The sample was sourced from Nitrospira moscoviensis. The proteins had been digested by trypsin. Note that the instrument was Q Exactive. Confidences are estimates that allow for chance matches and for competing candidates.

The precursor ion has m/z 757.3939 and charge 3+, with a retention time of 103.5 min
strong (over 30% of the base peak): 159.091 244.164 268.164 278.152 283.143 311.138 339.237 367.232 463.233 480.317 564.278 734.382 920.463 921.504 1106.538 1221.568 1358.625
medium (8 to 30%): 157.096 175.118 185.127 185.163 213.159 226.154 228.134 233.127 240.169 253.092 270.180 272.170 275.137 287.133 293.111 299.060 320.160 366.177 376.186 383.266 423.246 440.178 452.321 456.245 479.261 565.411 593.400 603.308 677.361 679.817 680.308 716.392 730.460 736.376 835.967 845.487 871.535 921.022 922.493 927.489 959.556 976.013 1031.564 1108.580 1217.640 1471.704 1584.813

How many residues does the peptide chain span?
20 residues long.

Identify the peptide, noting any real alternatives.
GVYPGLVLLHDWWGLTGQMK (99%)

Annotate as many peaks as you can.
157.10: b2 | 159.09: Imm-W | 268.16: internal PGL | 270.18: internal GLV | 278.15: y2 | 287.13: internal TGQ | 320.16: b3 | 366.18: internal LHD | 367.23: internal PGLV | 383.27: internal GLVL | 463.23: y4 | 479.26: internal LLHD | 480.32: internal PGLVL | 564.28: y5 | 593.40: internal PGLVLL | 677.36: y6 | 679.82: y11++ | 734.38: y7 | 920.46: y8 | 927.49: y16++ | 976.01: y17++ | 1106.54: y9 | 1221.57: y10 | 1358.63: y11 | 1471.70: y12